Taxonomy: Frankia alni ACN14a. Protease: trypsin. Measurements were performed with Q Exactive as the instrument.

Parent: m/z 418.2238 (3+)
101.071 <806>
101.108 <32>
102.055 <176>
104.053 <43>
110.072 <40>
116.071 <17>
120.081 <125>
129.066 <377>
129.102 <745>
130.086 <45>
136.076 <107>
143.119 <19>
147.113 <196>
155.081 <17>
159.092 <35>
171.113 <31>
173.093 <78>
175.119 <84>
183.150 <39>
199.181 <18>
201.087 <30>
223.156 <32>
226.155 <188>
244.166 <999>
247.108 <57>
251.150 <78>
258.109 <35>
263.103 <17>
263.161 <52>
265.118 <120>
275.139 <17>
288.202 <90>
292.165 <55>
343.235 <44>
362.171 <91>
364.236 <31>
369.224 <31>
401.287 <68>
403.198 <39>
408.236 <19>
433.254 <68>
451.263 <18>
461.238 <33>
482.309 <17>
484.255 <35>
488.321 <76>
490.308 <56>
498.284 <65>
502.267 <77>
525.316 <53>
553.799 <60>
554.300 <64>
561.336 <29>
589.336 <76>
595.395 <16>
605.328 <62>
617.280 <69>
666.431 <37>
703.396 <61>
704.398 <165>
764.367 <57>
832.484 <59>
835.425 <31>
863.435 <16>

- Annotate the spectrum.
  147.113 y1
244.166 y2
343.235 y3
490.308 y4
605.328 y5
704.398 y6
498.284 y8(2+)
129.066 b2
258.109 b3
275.139 b5(2+)
129.102 y1-H2O
130.086 y1-NH3
226.155 y2-H2O
408.236 y7-NH3(2+)
553.799 y9-H2O(2+)
101.071 a2
173.093 internal AE-CO
201.087 internal AE
263.103 internal DF
292.165 internal YK
362.171 internal VDF
461.238 internal VDFV
101.108 imm(K)
102.055 imm(E)
120.081 imm(F)
136.076 imm(Y)
554.300 y9-H2O(2+) M+1

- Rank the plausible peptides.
  1) GAEYKVDFVPK: 99%
Another precursor seems to contribute: VAAILPPR (2+, m/z 418.77): b2 171.113, y1 175.119, y3 369.224, y4 482.309, y5 595.395, y6 666.431